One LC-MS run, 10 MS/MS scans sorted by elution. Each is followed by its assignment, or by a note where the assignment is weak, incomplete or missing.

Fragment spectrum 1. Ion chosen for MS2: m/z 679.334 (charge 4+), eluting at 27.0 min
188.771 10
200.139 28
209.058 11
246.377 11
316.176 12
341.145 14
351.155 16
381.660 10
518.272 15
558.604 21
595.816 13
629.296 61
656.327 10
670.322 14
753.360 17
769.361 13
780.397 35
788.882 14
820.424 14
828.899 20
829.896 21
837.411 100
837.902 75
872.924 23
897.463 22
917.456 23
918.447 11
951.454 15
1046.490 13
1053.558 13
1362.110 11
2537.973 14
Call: QVLGPGQGTMAPAGEEHGVKNHTNQR via the M+1 peak
ID confidence: fairly confident
Mods: none
Fragment annotation: 518.272 is y4; 769.361 is y6; 897.463 is y7; 1053.558 is y9; 595.816 is y10 2+; 753.360 is y13 2+; 788.882 is y14 2+; 837.411 is y15 2+; 558.604 is y15 3+; 872.924 is y16 2+; 828.899 is y15-NH3 2+; 820.424 is b9-H2O; 951.454 is b10-H2O; 200.139 is a2

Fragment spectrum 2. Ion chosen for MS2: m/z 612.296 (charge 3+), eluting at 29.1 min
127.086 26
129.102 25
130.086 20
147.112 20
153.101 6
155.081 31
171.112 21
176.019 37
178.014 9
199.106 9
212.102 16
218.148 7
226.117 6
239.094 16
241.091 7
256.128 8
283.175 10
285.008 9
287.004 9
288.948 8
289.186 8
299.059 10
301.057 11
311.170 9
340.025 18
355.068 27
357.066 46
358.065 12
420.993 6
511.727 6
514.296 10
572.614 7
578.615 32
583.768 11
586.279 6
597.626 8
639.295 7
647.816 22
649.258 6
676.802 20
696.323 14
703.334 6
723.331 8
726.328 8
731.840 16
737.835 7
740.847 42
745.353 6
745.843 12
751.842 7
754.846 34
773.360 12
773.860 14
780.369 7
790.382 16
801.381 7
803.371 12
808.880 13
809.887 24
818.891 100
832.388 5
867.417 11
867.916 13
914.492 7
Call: TPGVGEHQLHINPQAAK and a calcium ion in place of two protons (+37.947 Da), position not fixed by the fragments
ID confidence: fairly confident
Fragment annotation: 147.112 is y1; 218.148 is y2; 289.186 is y3; 514.296 is y5; 740.847 is y13 2+; 790.382 is y14 2+; 818.891 is y15 2+; 867.417 is y16 2+; 578.615 is y16 3+; 199.106 is b2; 256.128 is b3; 773.860 is b14 2+; 129.102 is y1-H2O; 130.086 is y1-NH3; 703.334 is y12-H2O 2+; 731.840 is y13-H2O 2+; 809.887 is y15-H2O 2+; 171.112 is a2; 311.170 is int(PGVG); 867.916 is y16 2+ iso1

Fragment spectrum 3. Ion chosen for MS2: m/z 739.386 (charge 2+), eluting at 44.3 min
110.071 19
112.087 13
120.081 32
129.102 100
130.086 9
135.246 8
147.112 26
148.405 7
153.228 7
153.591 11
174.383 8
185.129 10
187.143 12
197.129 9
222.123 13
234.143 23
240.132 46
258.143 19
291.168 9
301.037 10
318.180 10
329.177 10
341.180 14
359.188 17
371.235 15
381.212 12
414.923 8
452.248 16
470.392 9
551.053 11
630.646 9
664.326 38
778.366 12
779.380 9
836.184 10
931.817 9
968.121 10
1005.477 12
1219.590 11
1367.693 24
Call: EKTLNINPDAFSK via the M+1 peak
ID confidence: confident
Mods: none
Fragment annotation: 147.112 is y1; 234.143 is y2; 381.212 is y3; 452.248 is y4; 664.326 is y6; 778.366 is y7; 258.143 is b2; 359.188 is b3; 129.102 is y1-H2O; 130.086 is y1-NH3; 240.132 is b2-H2O; 341.180 is b3-H2O; 329.177 is int(TLN); 120.081 is imm(F)

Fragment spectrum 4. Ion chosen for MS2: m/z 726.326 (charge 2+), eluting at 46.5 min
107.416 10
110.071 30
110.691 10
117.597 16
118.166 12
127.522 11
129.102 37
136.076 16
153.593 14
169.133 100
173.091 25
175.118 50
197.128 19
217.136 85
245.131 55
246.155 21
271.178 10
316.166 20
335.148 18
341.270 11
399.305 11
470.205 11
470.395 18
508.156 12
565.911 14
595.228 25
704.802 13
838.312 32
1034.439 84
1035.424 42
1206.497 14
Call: LMATPVNEMEC[Carbamidomethyl]R via the M+1 peak
ID confidence: confident
Mods: carbamidomethylation on C11
Fragment annotation: 175.118 is y1; 335.148 is y2; 595.228 is y4; 838.312 is y6; 1034.439 is y8; 245.131 is b2; 316.166 is b3; 217.136 is a2; 169.133 is int(PV-CO); 173.091 is int(AT); 197.128 is int(PV)

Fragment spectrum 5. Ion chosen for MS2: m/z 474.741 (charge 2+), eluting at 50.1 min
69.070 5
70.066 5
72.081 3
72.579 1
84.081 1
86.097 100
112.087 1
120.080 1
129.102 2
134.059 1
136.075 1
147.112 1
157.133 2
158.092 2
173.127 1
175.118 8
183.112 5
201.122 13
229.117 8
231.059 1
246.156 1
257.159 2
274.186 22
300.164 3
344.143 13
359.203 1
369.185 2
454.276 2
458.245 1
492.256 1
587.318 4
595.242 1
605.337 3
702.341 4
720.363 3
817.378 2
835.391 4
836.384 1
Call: IDDIW[Dioxidation]VR
ID confidence: fairly confident
Mods: dioxidation on W5
Fragment annotation: 175.118 is y1; 274.186 is y2; 492.256 is y3; 605.337 is y4; 720.363 is y5; 835.391 is y6; 229.117 is b2; 344.143 is b3; 158.092 is y1-NH3; 257.159 is y2-NH3; 817.378 is y6-H2O; 201.122 is a2; 231.059 is int(DD); 72.081 is imm(V); 86.097 is imm(L/I); 112.087 is imm(R-NH3)

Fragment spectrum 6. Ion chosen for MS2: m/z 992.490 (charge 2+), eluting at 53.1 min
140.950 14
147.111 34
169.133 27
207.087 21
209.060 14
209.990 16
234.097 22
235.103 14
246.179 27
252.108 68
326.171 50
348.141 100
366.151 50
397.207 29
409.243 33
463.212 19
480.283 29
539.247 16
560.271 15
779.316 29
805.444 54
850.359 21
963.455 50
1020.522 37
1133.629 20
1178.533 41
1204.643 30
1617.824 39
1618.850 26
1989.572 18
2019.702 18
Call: HNNPC[Carbamidomethyl]GVALGGTPVEAYVK via the M+1 peak
ID confidence: confident
Mods: carbamidomethylation on C5
Fragment annotation: 147.111 is y1; 246.179 is y2; 409.243 is y3; 480.283 is y4; 805.444 is y7; 1020.522 is y10; 1133.629 is y11; 1204.643 is y12; 1617.824 is y16; 252.108 is b2; 366.151 is b3; 463.212 is b4; 779.316 is b7; 850.359 is b8; 963.455 is b9; 539.247 is b11 2+; 1178.533 is b12; 234.097 is b2-H2O; 348.141 is b3-H2O; 326.171 is int(PVE); 397.207 is int(PVEA); 560.271 is int(PVEAY)

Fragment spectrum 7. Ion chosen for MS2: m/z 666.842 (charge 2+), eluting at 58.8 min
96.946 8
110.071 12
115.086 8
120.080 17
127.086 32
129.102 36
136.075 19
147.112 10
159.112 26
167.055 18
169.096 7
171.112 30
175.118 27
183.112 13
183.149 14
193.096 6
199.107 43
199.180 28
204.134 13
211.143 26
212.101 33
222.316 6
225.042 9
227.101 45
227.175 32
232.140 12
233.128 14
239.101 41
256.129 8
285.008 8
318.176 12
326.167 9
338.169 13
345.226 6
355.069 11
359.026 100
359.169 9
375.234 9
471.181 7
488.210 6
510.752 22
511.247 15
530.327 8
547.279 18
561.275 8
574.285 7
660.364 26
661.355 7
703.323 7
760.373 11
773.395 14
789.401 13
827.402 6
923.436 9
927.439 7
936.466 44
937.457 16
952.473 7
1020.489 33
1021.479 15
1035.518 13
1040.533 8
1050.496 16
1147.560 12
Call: IPTPYDDLVNGK via the M+1 peak
ID confidence: confident
Mods: none
Fragment annotation: 147.112 is y1; 204.134 is y2; 318.176 is y3; 530.327 is y5; 760.373 is y7; 923.436 is y8; 1020.489 is y9; 510.752 is y9 2+; 561.275 is y10 2+; 211.143 is b2; 129.102 is y1-H2O; 183.149 is a2; 136.075 is imm(Y)

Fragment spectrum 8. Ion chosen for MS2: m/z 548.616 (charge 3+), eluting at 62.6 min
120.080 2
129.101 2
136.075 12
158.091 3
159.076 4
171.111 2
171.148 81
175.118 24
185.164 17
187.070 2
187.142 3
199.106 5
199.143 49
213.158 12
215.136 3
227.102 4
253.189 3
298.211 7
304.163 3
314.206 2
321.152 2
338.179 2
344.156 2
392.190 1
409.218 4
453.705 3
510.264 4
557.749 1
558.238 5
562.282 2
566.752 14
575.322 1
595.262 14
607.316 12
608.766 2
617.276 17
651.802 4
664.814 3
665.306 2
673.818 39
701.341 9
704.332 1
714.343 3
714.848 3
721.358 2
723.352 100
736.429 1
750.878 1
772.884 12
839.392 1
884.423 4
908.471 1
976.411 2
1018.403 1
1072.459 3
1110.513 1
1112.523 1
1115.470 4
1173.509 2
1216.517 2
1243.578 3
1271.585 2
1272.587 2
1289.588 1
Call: VVVITPEYNPTAYR + a sodium ion in place of a proton (+21.982 Da) (site open)
ID confidence: fairly confident
Fragment annotation: 175.118 is y1; 338.179 is y2; 409.218 is y3; 510.264 is y4; 607.316 is y5; 304.163 is y5 2+; 721.358 is y6; 884.423 is y7; 566.752 is y9 2+; 617.276 is y10 2+; 673.818 is y11 2+; 723.352 is y12 2+; 772.884 is y13 2+; 199.143 is b2; 298.211 is b3; 158.091 is y1-NH3; 321.152 is y2-NH3; 392.190 is y3-NH3; 704.332 is y6-NH3; 1115.470 is y9-NH3; 557.749 is y9-H2O 2+; 558.238 is y9-NH3 2+; 1216.517 is y10-NH3; 608.766 is y10-NH3 2+; 664.814 is y11-H2O 2+; 665.306 is y11-NH3 2+; 714.343 is y12-H2O 2+; 171.148 is a2; 171.111 is int(TP-CO); 185.164 is int(VI-CO); 187.142 is int(IT-CO); 199.106 is int(TP); 213.158 is int(VI); 215.136 is int(IT); 314.206 is int(VIT); 136.075 is imm(Y); 714.848 is y12-H2O 2+ iso1

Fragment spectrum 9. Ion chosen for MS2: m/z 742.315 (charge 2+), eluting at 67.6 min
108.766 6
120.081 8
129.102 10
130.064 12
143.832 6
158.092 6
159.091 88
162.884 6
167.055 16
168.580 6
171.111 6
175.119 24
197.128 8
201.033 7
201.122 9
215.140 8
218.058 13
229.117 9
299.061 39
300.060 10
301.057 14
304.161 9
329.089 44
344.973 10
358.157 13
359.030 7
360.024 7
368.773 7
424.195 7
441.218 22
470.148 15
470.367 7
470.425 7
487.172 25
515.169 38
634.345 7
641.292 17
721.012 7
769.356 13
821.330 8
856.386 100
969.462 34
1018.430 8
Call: C[Pyro-carbamidomethyl]GQWLSQAEHER
ID confidence: leaning
Fragment annotation: 175.119 is y1; 304.161 is y2; 441.218 is y3; 641.292 is y5; 769.356 is y6; 856.386 is y7; 969.462 is y8; 201.033 is b2; 329.089 is b3; 515.169 is b4; 158.092 is y1-NH3; 424.195 is y3-NH3; 487.172 is a4; 201.122 is int(LS); 159.091 is imm(W)

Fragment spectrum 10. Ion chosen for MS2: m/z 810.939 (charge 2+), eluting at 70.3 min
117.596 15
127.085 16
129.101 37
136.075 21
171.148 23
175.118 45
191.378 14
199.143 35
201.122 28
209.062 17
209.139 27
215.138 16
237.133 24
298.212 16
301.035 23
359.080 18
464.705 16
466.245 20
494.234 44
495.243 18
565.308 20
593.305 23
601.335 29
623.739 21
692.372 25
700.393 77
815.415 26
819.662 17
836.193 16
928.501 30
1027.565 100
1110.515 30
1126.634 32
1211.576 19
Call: DLQHVVLDVPLSER via the M+1 peak
ID confidence: confident
Mods: none
Fragment annotation: 175.118 is y1; 601.335 is y5; 700.393 is y6; 815.415 is y7; 928.501 is y8; 1027.565 is y9; 1126.634 is y10; 494.234 is b4; 593.305 is b5; 692.372 is b6; 201.122 is a2; 565.308 is a5; 171.148 is int(VV-CO); 199.143 is int(VV); 209.139 is int(HV-CO); 237.133 is int(HV)

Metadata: Species sampled: Nitrospira moscoviensis. Sample conditions: run type: fraction series; strain: M-1; genome: NZ_CP011801.1; material: cells; medium: NOB mineral salts medium with nitrite; setting: membrane bioreactor, steady state; extract: soluble protein fraction, high pH reversed-phase fractionated; fraction: high pH fraction 4. The proteins had been digested by trypsin. The peptides were measured on Q Exactive.